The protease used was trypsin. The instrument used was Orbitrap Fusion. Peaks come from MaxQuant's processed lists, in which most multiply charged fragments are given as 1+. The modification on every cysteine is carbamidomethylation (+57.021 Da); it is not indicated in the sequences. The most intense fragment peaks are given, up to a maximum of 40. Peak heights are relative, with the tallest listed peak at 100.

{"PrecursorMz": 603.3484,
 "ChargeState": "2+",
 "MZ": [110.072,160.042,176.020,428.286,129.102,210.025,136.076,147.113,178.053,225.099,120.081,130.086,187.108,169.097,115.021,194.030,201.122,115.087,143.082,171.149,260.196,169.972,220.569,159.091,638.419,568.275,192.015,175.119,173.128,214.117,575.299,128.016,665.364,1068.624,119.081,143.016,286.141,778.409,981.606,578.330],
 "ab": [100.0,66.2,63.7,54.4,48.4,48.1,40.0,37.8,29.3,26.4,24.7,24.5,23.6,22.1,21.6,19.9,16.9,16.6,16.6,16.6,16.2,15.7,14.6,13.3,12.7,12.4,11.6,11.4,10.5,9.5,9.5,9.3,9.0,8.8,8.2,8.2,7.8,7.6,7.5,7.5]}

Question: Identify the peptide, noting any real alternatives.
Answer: HSLTEPIPALK
P(correct): 99%

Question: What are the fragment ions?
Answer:
immonium H	110.072
y4	428.286
y1-H2O	129.102
y1	147.113
b2	225.099
y1-NH3	130.086
y2	260.196
y6	638.419
b5	568.275
y10	1068.624
b7	778.409
y9	981.606

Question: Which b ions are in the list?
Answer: b2, b5 and b7.

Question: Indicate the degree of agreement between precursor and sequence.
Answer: Theoretical m/z = 603.3481, thus error = +0.6 ppm.

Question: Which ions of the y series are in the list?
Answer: y1, y2, y4, y6, y9 and y10.

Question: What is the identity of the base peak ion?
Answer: The peak at m/z 110.072 comes from immonium H, that is, the immonium ion of histidine.